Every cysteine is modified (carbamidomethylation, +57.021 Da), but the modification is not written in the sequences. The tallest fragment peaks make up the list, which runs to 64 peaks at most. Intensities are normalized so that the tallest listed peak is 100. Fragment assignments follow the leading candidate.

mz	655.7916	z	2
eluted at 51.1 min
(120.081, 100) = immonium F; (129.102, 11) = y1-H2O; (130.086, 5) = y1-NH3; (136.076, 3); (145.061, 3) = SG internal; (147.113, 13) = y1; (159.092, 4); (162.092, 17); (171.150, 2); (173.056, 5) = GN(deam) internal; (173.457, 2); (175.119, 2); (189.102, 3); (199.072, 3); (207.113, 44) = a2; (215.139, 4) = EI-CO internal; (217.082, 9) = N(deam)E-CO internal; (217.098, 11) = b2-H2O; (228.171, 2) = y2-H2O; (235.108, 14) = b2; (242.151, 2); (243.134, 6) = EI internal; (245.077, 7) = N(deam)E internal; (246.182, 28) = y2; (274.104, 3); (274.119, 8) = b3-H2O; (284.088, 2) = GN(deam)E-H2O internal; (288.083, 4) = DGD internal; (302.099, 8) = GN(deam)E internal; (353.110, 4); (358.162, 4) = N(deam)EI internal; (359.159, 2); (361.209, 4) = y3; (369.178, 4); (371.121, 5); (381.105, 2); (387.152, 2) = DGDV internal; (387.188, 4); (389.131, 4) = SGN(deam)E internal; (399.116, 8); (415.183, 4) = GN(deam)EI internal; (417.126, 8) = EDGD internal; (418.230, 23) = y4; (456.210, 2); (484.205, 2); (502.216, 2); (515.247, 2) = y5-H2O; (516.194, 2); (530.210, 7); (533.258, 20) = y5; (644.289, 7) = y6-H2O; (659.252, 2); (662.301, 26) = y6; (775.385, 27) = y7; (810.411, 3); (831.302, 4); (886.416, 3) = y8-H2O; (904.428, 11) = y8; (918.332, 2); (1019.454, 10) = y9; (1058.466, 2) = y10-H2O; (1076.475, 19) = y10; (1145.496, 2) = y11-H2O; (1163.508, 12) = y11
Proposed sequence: FSGN(deam)EIEDGDVK, confident
Formula: C55H83N13O24
Monoisotopic mass: 1309.5674 Da
Precursor error: +1.0 ppm
Share of listed intensity explained: 83%
Backbone bonds with an ion: 11 of 11
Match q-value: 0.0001
Protein: Co-chaperonin GroES (groES, Q8R5X6)
Organism: Fusobacterium nucleatum
Measured neutral mass: 1309.569 Da

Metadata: The sample is from Fusobacterium nucleatum subsp. nucleatum ATCC 23726. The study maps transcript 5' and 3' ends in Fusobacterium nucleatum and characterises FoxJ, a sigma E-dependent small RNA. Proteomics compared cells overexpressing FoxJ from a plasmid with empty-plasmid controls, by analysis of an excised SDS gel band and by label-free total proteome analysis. Sample details: strain: ATCC 23726; material: cells; genome: NZ_CP028109.1. The proteins had been digested by trypsin. Measured on Orbitrap Fusion (HCD).